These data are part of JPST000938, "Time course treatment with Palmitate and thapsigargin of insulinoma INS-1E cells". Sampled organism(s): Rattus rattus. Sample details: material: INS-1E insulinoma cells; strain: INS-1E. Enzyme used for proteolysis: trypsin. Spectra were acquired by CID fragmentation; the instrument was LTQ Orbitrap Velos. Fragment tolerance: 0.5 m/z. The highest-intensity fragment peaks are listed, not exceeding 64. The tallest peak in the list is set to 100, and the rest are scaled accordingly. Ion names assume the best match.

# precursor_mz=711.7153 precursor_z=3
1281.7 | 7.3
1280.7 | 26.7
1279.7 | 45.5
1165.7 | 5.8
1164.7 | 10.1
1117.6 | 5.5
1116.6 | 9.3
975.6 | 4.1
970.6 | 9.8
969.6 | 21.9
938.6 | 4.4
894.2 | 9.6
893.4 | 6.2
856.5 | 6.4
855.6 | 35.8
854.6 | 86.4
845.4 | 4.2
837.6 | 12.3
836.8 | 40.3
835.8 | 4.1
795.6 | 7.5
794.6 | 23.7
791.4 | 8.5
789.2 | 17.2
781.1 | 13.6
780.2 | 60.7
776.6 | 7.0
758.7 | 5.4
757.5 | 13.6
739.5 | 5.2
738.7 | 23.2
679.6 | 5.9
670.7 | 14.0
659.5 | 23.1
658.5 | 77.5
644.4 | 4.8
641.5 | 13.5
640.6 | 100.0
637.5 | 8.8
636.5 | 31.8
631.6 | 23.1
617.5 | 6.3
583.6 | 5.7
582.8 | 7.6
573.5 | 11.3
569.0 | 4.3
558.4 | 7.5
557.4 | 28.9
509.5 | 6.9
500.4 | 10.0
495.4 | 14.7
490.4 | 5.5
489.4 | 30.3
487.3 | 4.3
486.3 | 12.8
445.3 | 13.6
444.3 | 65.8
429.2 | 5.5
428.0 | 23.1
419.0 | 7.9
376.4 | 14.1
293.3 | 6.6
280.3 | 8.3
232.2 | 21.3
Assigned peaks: 232.2 [y(2)] | 376.4 [b(1)] | 428.0 [y(8)²⁺] | 444.3 [y(4)] | 445.3 [y(4) iso1] | 489.4 [b(2)] | 490.4 [b(2) iso1] | 557.4 [y(5)] | 558.4 [y(5) iso1] | 582.8 [b(9)²⁺] | 631.6 [b(10)-H2O²⁺] | 636.5 [b(3)] | 637.5 [b(3) iso1] | 640.6 [b(10)²⁺] | 658.5 [y(6)] | 659.5 [y(6) iso1] | 670.7 [y(13)²⁺] | 679.6 [a(4)] | 738.7 [b(12)²⁺] | 757.5 [y(7)] | 758.7 [y(7) iso1] | 776.6 [b(5)-H2O] | 780.2 [b(13)-H2O²⁺] | 789.2 [b(13)²⁺] | 794.6 [b(5)] | 795.6 [b(5) iso1] | 836.8 [b(14)-H2O²⁺] | 854.6 [y(8)] | 855.6 [y(8) iso1] | 894.2 [b(15)²⁺] | 969.6 [y(9)] | 970.6 [y(9) iso1] | 1116.6 [y(10)] | 1117.6 [y(10) iso1] | 1164.7 [b(9)] | 1165.7 [b(9) iso1] | 1279.7 [b(10)] | 1280.7 [b(10) iso1]
Suggested sequence: (itraq8)-AIFASGS(-h2o)PFDPVTLPDGR (0.50) / (itraq8)-AIFAS(-h2o)GSPFDPVTLPDGR (0.30)